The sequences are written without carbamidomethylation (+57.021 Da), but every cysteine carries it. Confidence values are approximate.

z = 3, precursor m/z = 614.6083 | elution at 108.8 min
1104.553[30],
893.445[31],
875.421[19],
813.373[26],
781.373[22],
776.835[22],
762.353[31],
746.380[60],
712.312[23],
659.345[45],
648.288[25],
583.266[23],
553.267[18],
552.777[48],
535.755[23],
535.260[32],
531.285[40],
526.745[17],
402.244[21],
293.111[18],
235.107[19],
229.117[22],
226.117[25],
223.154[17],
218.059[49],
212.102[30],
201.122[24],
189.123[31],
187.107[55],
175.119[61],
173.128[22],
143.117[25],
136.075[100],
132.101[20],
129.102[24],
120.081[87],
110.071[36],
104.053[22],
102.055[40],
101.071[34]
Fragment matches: 175.119 is y1+ +R | 402.244 is y3+ +VQ | 531.285 is y4+ +E | 659.345 is y5+ +Q | 746.380 is y6+ +S | 893.445 is y7+ +F | 1104.553 is y9+ +PN | 552.777 is y9++ | 218.059 is b2+ +GC | 875.421 is y7-H2O+ | 201.122 is internal VE-CO | 212.102 is internal PN | 229.117 is internal VE | 235.107 is internal FS | 293.111 is internal EY | 101.071 is immonium Q | 102.055 is immonium E | 120.081 is immonium F | 136.075 is immonium Y
Peptide: GCVEYEPNFSQEVQR (almost certain, 99%)
PTMs: only the fixed ones | Molecular formula: C78H116N22O28S | Mass error: -1.1 ppm | Backbone bonds with an ion: 8 of 14 | Source protein: Glutathione hydrolase 5 proenzyme (GGT5, P36269) | Position in protein: 528-542 | Taxon: Homo sapiens | Measured neutral mass: 1840.803 Da | Residues whose order the peaks leave open: G1-C2, V3-E6, P7-N8, V13-Q14

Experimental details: Origin (species): Homo sapiens. Sample details: material: colorectal tissue, microdissected cells (FFPE); clinical group: cancer. Protease: trypsin. MS/MS fragmentation: HCD.